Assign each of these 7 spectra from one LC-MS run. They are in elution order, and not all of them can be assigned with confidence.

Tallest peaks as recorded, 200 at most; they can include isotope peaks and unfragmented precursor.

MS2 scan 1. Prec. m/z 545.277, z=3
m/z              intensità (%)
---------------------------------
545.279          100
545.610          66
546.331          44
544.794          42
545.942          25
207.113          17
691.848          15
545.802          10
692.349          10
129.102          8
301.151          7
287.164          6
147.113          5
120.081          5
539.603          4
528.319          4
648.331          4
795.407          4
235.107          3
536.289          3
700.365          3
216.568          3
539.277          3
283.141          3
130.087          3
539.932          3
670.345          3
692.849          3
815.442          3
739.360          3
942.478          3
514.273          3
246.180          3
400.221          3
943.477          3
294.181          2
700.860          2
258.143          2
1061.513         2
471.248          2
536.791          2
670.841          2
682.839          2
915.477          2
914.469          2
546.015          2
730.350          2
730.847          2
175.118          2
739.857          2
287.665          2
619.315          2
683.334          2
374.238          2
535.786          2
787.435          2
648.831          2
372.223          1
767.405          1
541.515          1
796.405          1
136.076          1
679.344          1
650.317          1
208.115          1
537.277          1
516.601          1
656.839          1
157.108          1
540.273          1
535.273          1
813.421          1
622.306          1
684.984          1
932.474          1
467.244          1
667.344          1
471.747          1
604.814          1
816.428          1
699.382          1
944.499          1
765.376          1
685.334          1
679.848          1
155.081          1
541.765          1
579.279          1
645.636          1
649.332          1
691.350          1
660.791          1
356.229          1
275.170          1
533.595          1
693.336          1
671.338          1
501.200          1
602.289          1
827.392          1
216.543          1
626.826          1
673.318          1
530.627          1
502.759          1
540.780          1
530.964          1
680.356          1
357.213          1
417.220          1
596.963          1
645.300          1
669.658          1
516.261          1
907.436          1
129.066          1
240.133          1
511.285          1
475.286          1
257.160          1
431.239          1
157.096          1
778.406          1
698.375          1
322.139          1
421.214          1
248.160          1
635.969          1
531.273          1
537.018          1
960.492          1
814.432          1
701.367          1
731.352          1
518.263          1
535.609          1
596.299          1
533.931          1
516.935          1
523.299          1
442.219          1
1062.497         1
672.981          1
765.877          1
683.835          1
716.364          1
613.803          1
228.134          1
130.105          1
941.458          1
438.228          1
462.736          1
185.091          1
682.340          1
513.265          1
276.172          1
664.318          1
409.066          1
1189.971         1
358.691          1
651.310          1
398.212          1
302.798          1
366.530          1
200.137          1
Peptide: SFSSQRPGVDRQNR - fair, 75% or anything else - speculative, 25%
Marked peaks:
prec(3+) 545.279
prec(3+) M+1 545.610
prec(3+) M+2 545.942
a2 207.113
y12-NH3(2+) 691.848
y12-NH3(2+) M+1 692.349
y4(2+) 287.164
imm(F) 120.081
prec-NH3(3+) 539.603
y11-NH3(2+) 648.331
b2 235.107
y12(2+) 700.365
prec-H2O(3+) 539.277
y12-NH3(2+) M+2 692.849
y8(2+) 471.248
b13(2+) 730.350
b13(2+) M+1 730.847
y1 175.118
y4(2+) M+1 287.665
y11-NH3(2+) M+1 648.831
a2 M+1 208.115
y11(2+) 656.839
y1-H2O 157.108
y12(3+) 467.244
y8(2+) M+1 471.747
y10-NH3(2+) 604.814
y13-NH3(2+) 765.376
y11-NH3(2+) M+2 649.332
y12-H2O(2+) 691.350
b6 693.336
y3 417.220
y13(3+) 516.261
b3 322.139
b13(2+) M+2 731.352
y13-NH3(2+) M+1 765.877
y8-NH3(2+) 462.736

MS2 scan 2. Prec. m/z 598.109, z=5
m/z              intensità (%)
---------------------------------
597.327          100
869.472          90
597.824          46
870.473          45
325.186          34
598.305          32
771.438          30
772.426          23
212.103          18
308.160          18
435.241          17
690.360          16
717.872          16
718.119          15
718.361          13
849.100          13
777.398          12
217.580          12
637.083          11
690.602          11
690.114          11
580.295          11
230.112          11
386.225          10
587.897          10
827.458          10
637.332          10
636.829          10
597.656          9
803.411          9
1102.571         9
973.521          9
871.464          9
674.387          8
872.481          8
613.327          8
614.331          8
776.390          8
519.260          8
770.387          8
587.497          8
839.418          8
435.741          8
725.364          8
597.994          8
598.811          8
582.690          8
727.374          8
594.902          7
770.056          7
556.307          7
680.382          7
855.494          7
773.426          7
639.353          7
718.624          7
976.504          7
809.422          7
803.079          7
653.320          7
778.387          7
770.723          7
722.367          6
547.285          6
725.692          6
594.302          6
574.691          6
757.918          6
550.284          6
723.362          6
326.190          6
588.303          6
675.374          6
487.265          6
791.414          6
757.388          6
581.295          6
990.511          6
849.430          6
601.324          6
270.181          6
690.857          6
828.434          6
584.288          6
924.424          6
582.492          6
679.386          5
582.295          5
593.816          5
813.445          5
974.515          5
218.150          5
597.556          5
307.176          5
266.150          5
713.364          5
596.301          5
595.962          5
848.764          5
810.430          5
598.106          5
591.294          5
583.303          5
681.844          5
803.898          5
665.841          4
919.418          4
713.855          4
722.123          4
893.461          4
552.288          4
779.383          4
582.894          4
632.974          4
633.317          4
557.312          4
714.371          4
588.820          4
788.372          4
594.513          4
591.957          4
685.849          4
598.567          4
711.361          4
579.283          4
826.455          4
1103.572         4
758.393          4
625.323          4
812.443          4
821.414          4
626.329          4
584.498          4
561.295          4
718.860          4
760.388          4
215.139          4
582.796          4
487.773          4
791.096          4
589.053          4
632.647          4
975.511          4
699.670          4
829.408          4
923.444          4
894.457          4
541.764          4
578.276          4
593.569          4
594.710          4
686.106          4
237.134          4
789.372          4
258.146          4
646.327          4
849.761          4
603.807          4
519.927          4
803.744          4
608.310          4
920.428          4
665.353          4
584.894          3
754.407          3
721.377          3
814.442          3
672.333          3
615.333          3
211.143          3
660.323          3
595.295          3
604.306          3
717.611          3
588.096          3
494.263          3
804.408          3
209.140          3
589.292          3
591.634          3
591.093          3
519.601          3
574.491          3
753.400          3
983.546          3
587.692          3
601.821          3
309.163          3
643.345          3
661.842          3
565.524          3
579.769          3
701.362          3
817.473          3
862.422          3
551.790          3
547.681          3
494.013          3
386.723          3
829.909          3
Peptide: TQNVHVEIEQRWHQVETTPLREEK - good, 90%
PTMs: none; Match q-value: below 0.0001
Marked peaks:
y8(3+) 325.186
y6 771.438
b2-H2O 212.103
y20(3+) M+1 849.100
b5 580.295
b2 230.112
y6(2+) 386.225
y19(3+) M+1 803.411
y9 1102.571
y8 973.521
y5 674.387
y7 872.481
y18(3+) M+1 770.387
y12-NH3(2+) 725.364
y18(3+) 770.056
b20(3+) 809.422
y19(3+) 803.079
y18(3+) M+2 770.723
y8(2+) 487.265
b5 M+1 581.295
y20(3+) M+2 849.430
y10(2+) 601.324
y8 M+1 974.515
b14(3+) M+1 596.301
b14(3+) 595.962
y20(3+) 848.764
prec(5+) 598.106
a5 552.288
prec-H2O(5+) 594.513
y9 M+1 1103.572
y4 561.295
y8 M+2 975.511
b13(2+) 829.408
prec-NH3(5+) 594.710
y2-H2O 258.146
y15(3+) 646.327
y20(3+) M+3 849.761
y19(3+) M+2 803.744
y11(2+) 665.353
y6-NH3 754.407
y10(2+) M+1 601.821
y9(2+) 551.790
y6(2+) M+1 386.723
b13(2+) M+1 829.909

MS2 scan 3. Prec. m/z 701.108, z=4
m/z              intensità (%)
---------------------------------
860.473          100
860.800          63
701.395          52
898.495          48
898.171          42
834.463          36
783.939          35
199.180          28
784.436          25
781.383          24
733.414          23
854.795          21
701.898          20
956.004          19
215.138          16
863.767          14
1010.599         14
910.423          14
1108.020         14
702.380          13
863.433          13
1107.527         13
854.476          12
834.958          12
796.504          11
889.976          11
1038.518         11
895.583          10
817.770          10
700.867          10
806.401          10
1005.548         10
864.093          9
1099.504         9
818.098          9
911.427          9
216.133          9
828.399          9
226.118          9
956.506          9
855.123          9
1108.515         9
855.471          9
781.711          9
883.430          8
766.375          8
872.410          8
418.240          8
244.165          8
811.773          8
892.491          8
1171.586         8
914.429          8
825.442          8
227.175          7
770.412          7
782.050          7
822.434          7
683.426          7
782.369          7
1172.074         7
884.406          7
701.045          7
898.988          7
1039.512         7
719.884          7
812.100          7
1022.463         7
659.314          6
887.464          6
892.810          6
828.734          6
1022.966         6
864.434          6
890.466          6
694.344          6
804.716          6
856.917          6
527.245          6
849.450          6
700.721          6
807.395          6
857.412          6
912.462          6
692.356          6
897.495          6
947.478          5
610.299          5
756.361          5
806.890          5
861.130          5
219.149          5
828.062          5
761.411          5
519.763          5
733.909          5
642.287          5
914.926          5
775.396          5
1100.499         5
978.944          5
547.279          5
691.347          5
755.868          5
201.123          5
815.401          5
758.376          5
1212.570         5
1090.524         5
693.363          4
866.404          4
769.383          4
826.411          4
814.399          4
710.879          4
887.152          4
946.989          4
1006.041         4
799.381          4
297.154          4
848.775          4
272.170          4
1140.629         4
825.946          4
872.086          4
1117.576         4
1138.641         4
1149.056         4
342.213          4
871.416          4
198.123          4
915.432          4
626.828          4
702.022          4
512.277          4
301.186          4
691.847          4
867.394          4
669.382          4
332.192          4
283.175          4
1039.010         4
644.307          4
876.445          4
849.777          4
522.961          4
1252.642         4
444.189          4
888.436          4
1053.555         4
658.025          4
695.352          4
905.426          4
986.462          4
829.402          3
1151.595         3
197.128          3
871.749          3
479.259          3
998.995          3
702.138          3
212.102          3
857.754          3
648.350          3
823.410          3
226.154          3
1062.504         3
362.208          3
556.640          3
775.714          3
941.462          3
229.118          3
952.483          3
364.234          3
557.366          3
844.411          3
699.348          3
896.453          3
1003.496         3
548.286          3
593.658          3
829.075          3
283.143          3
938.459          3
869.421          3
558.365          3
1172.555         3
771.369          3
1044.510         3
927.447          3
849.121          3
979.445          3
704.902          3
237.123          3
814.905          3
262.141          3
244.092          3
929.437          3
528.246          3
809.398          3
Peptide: TLFVKGLSENTTEETLKESFEGSVR - firm, 99%
PTMs: none; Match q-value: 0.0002
Marked peaks:
y7 781.383
b2 215.138
y8 910.423
y9 1038.518
y14(2+) 806.401
y8 M+1 911.427
b14-H2O(2+) 766.375
y4 418.240
y9 M+1 1039.512
y6 694.344
y15(2+) 856.917
y15(2+) M+1 857.412
y9(2+) 519.763
b14(2+) 775.396
y5 547.279
y12(2+) 691.347
y13(2+) 755.868
b22-NH3(2+) 1212.570
b22(3+) 814.399
b13(2+) 710.879
y11(2+) 626.828
y12(2+) M+1 691.847
b24(3+) 876.445
y11 1252.642
y6 M+1 695.352
y16-NH3(2+) 905.426
y10 1151.595
b2-H2O 197.128
b3 362.208
y5 M+1 548.286

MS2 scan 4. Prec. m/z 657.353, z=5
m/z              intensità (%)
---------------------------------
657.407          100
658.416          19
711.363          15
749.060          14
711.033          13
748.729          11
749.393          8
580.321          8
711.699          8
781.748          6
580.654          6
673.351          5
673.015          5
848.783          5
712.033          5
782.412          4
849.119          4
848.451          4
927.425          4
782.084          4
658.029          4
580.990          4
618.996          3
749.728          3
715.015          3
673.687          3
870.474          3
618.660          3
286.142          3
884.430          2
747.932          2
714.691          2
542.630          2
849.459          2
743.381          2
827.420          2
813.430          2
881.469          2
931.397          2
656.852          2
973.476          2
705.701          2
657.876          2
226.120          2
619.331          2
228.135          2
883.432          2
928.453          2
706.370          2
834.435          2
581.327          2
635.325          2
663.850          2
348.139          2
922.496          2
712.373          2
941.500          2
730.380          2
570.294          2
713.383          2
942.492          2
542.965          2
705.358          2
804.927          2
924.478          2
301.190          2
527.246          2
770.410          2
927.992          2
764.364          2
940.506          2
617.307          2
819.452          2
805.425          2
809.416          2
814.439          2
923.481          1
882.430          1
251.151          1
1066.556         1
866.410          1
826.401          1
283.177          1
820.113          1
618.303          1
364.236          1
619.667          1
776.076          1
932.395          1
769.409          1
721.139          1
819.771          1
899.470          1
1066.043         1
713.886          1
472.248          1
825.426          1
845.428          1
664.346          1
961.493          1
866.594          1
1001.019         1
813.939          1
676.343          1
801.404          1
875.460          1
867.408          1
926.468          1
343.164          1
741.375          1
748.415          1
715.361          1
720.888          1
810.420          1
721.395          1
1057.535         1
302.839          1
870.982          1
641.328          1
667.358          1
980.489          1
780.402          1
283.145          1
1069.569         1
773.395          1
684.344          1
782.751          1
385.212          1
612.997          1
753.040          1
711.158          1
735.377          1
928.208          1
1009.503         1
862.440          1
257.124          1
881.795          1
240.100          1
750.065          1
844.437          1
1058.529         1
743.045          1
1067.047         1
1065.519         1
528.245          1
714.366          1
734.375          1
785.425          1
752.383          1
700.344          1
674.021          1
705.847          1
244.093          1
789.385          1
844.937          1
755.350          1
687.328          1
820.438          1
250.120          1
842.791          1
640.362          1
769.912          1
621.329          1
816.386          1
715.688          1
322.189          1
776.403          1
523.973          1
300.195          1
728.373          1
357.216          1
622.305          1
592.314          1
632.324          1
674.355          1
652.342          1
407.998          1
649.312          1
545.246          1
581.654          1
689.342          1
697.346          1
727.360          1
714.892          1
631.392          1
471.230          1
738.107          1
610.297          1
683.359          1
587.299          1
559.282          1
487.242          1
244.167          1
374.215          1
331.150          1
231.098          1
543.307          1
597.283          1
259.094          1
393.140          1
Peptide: GIDVQQVSLVINYDLPTNRENYIHRIGR - good, 90%
PTMs: none; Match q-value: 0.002
Marked peaks:
y17(3+) M+1 711.363
y18(3+) M+1 749.060
y17(3+) 711.033
y18(3+) 748.729
y18(3+) M+2 749.393
y14(3+) 580.321
y17(3+) M+2 711.699
y19(3+) 781.748
y14(3+) M+1 580.654
y16(3+) M+1 673.351
y16(3+) 673.015
y21(3+) M+1 848.783
y17(3+) M+3 712.033
y19(3+) M+2 782.412
y21(3+) M+2 849.119
y21(3+) 848.451
y19(3+) M+1 782.084
y14(3+) M+2 580.990
y15(3+) M+1 618.996
y18(3+) M+3 749.728
y16(3+) M+2 673.687
y15(3+) 618.660
b3 286.142
y13(3+) 542.630
y21(3+) M+3 849.459
b8 827.420
y13(2+) 813.430
y22(3+) 881.469
y15(3+) M+2 619.331
y14(3+) M+3 581.327
b9-H2O 922.496
y13(3+) M+1 542.965
y13-NH3(2+) 804.927
b9-NH3 M+1 924.478
b9 940.506
y20(3+) 819.452
y13-NH3(2+) M+1 805.425
b8-H2O 809.416
y13(2+) M+2 814.439
b9-NH3 923.481
y15(3+) M+3 619.667
y17(2+) 1066.043
y13(2+) M+1 813.939
b8-H2O M+1 810.420
y17-NH3(2+) 1057.535
b6 641.328
y19(3+) M+3 782.751
b4 385.212
y16(3+) M+3 674.021
a4 357.216
internal NYD 393.140

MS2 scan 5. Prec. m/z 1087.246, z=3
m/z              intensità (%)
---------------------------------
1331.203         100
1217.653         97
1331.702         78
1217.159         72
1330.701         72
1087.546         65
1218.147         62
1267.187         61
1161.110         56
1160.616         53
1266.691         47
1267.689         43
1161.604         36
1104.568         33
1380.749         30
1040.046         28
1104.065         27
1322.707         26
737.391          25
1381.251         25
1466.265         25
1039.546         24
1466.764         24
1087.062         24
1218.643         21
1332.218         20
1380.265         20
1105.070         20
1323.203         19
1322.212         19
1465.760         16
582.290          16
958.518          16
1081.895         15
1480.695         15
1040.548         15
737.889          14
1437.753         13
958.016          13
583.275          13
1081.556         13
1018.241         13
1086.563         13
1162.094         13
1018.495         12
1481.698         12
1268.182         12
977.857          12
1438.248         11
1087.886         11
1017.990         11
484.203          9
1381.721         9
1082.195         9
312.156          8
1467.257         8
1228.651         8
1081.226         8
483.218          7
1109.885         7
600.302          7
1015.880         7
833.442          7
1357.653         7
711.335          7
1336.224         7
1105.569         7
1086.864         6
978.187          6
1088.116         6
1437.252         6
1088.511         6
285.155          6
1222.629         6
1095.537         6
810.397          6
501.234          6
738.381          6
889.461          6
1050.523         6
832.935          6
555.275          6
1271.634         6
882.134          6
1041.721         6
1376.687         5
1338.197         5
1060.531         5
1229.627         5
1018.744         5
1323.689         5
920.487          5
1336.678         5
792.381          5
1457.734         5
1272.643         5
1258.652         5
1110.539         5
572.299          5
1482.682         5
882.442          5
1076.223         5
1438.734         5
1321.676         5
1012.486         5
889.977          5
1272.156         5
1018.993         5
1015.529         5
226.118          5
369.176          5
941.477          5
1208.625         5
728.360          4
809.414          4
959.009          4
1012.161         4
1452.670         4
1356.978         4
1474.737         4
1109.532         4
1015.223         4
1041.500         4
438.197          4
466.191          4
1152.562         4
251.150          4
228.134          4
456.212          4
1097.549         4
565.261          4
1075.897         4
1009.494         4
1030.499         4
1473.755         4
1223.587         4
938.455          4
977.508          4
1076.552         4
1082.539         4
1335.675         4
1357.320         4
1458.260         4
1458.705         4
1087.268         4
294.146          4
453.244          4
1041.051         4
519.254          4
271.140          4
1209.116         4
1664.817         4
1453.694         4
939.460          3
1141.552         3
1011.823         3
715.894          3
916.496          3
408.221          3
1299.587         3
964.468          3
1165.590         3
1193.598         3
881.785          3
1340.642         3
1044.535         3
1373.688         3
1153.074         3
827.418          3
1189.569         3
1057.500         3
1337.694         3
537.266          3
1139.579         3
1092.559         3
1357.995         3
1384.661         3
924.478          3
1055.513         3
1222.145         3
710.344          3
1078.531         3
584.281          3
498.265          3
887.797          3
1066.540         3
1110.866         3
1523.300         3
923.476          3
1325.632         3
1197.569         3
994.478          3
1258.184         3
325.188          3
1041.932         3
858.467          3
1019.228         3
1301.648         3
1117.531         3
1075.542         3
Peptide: ESIGNVQVLLEYHIAYLKEVEQLRMER - good, 90%
PTMs: none; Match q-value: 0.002
Marked peaks:
y21(2+) M+1 1331.203
y19(2+) M+1 1217.653
y21(2+) M+2 1331.702
y19(2+) 1217.159
y21(2+) 1330.701
y19(2+) M+2 1218.147
y20(2+) M+1 1267.187
y18(2+) M+1 1161.110
y18(2+) 1160.616
y20(2+) 1266.691
y20(2+) M+2 1267.689
y18(2+) M+2 1161.604
y17(2+) M+1 1104.568
y16(2+) M+1 1040.046
y17(2+) 1104.065
y21-NH3(2+) M+1 1322.707
y24(2+) M+1 1466.265
y16(2+) 1039.546
y24(2+) M+2 1466.764
y19(2+) M+3 1218.643
y22(2+) 1380.265
y17(2+) M+2 1105.070
y21-NH3(2+) M+2 1323.203
y21-NH3(2+) 1322.212
y24(2+) 1465.760
b6-H2O 582.290
y15(2+) M+1 958.518
prec-H2O(3+) M+2 1081.895
y16(2+) M+2 1040.548
y23(2+) M+1 1437.753
y15(2+) 958.016
b6-NH3 583.275
prec-H2O(3+) M+1 1081.556
y20(2+) M+3 1268.182
y23(2+) M+2 1438.248
b5-NH3 484.203
b3-H2O 312.156
y24(2+) M+3 1467.257
prec-H2O(3+) 1081.226
b5-H2O 483.218
b6 600.302
y13(2+) M+1 833.442
b7-NH3 711.335
y17(2+) M+3 1105.569
y23(2+) 1437.252
internal IGN 285.155
y17-NH3(2+) 1095.537
b8-NH3 810.397
b5 501.234
y13(2+) 832.935
b4-H2O 369.176
y19-NH3(2+) 1208.625
b7 728.360
b8-H2O 809.414
y25(3+) 1015.223
internal HI 251.150
internal VQ 228.134
y16(2+) M+3 1041.051
internal GNV 271.140
y11(2+) 715.894
y6-NH3(2+) 408.221
b11-NH3 1165.590
b8 827.418
b9-NH3 M+1 924.478
b7-H2O 710.344
b6-NH3 M+1 584.281
b9-NH3 923.476
y20-NH3(2+) 1258.184

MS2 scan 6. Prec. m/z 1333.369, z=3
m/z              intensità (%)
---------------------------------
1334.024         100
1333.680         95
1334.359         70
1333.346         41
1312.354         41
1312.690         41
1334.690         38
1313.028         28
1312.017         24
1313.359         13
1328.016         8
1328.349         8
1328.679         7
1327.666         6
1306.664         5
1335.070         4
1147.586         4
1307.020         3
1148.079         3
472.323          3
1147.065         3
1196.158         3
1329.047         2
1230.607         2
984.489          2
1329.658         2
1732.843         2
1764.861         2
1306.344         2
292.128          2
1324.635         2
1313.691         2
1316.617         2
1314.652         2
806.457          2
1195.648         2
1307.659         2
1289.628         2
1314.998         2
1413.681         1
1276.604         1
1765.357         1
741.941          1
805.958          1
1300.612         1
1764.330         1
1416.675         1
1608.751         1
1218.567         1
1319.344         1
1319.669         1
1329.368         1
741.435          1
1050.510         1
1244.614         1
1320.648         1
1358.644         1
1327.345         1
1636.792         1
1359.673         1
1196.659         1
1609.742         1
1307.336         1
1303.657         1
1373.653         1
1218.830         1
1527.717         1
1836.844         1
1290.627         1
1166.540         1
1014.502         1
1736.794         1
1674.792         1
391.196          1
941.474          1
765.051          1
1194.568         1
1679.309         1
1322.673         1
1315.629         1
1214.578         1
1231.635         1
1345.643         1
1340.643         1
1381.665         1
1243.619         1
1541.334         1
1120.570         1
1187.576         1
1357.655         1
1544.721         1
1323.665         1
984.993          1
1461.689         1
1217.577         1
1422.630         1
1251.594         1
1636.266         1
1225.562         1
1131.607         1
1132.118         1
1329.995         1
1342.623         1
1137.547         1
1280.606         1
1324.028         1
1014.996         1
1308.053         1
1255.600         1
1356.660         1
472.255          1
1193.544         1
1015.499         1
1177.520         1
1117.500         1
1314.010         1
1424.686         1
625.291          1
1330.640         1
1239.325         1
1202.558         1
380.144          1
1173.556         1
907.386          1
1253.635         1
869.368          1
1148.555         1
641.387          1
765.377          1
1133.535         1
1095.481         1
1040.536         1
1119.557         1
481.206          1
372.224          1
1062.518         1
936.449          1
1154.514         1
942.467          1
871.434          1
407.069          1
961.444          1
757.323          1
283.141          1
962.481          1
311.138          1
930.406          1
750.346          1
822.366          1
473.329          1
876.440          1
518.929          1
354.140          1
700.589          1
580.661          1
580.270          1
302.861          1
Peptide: RELLMGIFEM(+15.99)GWEKPSPIQEESIPIALSGRDILAR - speculative, 35% or RELLM(+15.99)GIFEMGWEKPSPIQEESIPIALSGRDILAR - speculative, 25% or anything else - tentative, 40%
Marked peaks (top candidate):
prec-CH4SO(3+) M+1 1312.354
prec-CH4SO(3+) M+2 1312.690
prec-CH4SO(3+) M+3 1313.028
prec-CH4SO(3+) 1312.017
prec-NH3(3+) 1327.666
y4 472.323
y22(2+) M+1 1196.158
y15(2+) M+1 806.457
y22(2+) 1195.648
b11-NH3 1276.604
y14(2+) M+1 741.941
y15(2+) 805.958
b13 1608.751
b10-H2O 1218.567
y14(2+) 741.435
prec-H2O(3+) 1327.345
y22(2+) M+2 1196.659
b13 M+1 1609.742
b20(2+) 1194.568
b12-H2O 1461.689
y21(2+) 1131.607
y21(2+) M+1 1132.118
b8-NH3(2+) 472.255
y12(2+) 641.387
y6(2+) 372.224
y4 M+1 473.329

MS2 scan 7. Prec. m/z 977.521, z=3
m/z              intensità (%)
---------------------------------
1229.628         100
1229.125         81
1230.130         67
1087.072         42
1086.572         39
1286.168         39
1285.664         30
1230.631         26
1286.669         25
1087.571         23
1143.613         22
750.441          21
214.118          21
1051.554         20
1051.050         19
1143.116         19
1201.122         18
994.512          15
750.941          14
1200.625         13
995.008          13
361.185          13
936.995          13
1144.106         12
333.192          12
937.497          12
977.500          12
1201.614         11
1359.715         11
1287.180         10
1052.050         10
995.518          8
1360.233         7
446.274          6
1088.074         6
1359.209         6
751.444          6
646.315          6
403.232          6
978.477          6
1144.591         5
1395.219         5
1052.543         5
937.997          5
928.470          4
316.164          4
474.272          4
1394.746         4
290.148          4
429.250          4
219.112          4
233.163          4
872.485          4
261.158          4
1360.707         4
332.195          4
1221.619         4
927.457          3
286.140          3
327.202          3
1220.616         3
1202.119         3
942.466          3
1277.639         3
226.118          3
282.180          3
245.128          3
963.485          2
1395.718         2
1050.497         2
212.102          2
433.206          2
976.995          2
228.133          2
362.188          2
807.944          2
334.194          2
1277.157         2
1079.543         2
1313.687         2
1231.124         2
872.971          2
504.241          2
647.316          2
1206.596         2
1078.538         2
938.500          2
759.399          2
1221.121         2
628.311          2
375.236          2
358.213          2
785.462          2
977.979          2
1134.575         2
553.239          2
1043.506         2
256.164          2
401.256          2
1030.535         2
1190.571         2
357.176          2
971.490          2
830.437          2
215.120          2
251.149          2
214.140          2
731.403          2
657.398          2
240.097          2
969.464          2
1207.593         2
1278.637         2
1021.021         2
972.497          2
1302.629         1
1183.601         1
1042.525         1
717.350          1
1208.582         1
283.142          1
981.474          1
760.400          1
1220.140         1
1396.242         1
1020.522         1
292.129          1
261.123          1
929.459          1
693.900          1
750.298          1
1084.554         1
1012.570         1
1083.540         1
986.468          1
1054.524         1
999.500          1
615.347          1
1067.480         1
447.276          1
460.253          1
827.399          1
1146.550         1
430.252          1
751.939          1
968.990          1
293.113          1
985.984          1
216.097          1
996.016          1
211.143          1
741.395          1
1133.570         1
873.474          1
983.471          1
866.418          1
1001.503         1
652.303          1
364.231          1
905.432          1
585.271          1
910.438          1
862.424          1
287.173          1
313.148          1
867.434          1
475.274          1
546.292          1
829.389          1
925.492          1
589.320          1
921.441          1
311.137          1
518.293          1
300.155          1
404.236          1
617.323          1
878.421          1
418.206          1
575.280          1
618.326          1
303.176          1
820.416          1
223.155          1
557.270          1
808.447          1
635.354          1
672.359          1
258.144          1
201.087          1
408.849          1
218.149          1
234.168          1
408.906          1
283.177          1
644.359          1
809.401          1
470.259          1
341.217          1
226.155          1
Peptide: AAAFLGDIALDEEDLRAFQVQQAAVLR - firm, 99%
PTMs: none; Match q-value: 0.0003
Marked peaks:
y22(2+) M+1 1229.628
y22(2+) 1229.125
y22(2+) M+2 1230.130
y19(2+) M+1 1087.072
y19(2+) 1086.572
y23(2+) M+1 1286.168
y23(2+) 1285.664
y22(2+) M+3 1230.631
y23(2+) M+2 1286.669
y19(2+) M+2 1087.571
y20(2+) M+1 1143.613
y13(2+) 750.441
b3 214.118
y18(2+) M+1 1051.554
y18(2+) 1051.050
y20(2+) 1143.116
y21(2+) M+1 1201.122
y17(2+) 994.512
y13(2+) M+1 750.941
y21(2+) 1200.625
y17(2+) M+1 995.008
b4 361.185
y16(2+) 936.995
y20(2+) M+2 1144.106
a4 333.192
y16(2+) M+1 937.497
y21(2+) M+2 1201.614
y24(2+) M+1 1359.715
y23(2+) M+3 1287.180
y18(2+) M+2 1052.050
y17(2+) M+2 995.518
a5 446.274
y19(2+) M+3 1088.074
y24(2+) 1359.209
y13(2+) M+2 751.444
b7 646.315
internal AAFL 403.232
y18(2+) M+3 1052.543
y16(2+) M+2 937.997
y16-NH3(2+) 928.470
b5 474.272
y25(2+) 1394.746
internal AAF 290.148
internal AF 219.112
internal FL-CO 233.163
y15(2+) 872.485
internal FL 261.158
internal AFL 332.195
y22-NH3(2+) M+2 1221.619
internal LGD 286.140
y22-NH3(2+) 1220.616
y21(2+) M+3 1202.119
internal FLGD 433.206
internal QV 228.133
b4 M+1 362.188
y14(2+) 807.944
a4 M+1 334.194
y23-NH3(2+) 1277.157
b7 M+1 647.316
y16(2+) M+3 938.500
b8 759.399
y22-NH3(2+) M+1 1221.121
b7-H2O 628.311
y7 785.462
internal GDIA 357.176
b9 830.437
b3 M+1 215.120
a8 731.403
y6 657.398
y18-NH3(2+) 1042.525
b8 M+1 760.400
y22-H2O(2+) 1220.140
y12(2+) 693.900
y9 1012.570
a5 M+1 447.276
y13(2+) M+3 751.939
y17-NH3(2+) 985.984
y17(2+) M+3 996.016
b8-H2O 741.395
b5 M+1 475.274
internal DIA 300.155
internal AAFL M+1 404.236
a7 618.326
y14(2+) M+1 808.447
internal FL-CO M+1 234.168

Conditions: The specimen is from Mus musculus. The study asks which proteins bind ARAF in NRAS-mutated mouse melanoma cells. Endogenous ARAF was immunoprecipitated from ARAF-only cells (BRAF and CRAF double knockout, 5 replicates) and from control cells with shRNA knockdown of ARAF (4 replicates). The immune complexes were compared by label-free quantitative LC-MS/MS. The sample: strain: NRAS-mutated mouse melanoma cells; material: cultured melanoma cells; medium: HAM F-12 with 10% fetal bovine serum; extract: anti-ARAF immunoprecipitation, on-bead tryptic digest. Enzymatic digestion was performed using trypsin. Instrument used: Q Exactive HF-X. Fragmentation used: HCD.